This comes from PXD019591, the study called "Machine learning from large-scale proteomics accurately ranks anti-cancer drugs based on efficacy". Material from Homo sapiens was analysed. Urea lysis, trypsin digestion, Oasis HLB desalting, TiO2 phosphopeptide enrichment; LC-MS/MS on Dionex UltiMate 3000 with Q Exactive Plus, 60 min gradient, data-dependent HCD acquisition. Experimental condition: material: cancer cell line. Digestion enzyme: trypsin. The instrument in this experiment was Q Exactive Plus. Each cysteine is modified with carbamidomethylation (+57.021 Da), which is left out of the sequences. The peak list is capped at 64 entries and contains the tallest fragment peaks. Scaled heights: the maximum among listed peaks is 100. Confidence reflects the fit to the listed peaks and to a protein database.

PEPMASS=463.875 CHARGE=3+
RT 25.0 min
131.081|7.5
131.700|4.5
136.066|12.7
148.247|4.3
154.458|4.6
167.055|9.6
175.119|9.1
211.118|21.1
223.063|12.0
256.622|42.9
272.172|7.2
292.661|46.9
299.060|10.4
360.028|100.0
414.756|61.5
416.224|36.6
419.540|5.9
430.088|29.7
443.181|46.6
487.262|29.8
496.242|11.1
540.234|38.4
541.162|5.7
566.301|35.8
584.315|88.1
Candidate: RGCS(+79.97)PPAPAGSPR - 99%
Modified residues: phosphorylation on S4
Elemental formula: C53H89N20O20PS
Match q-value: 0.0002
From protein: Protein FAM117A (FAM117A, Q9C073)
Residues: 26-38
Residues whose order the peaks leave open: R1-S4, P5-A7, G10-S11
Identified fragments: y1 = 175.119; y2 = 272.172; y4 = 416.224; y5 = 487.262; y6 = 584.315; y6++ = 292.661; b4 = 541.162; y6-H2O = 566.301; b4-H3PO4 = 443.181; b5-H3PO4 = 540.234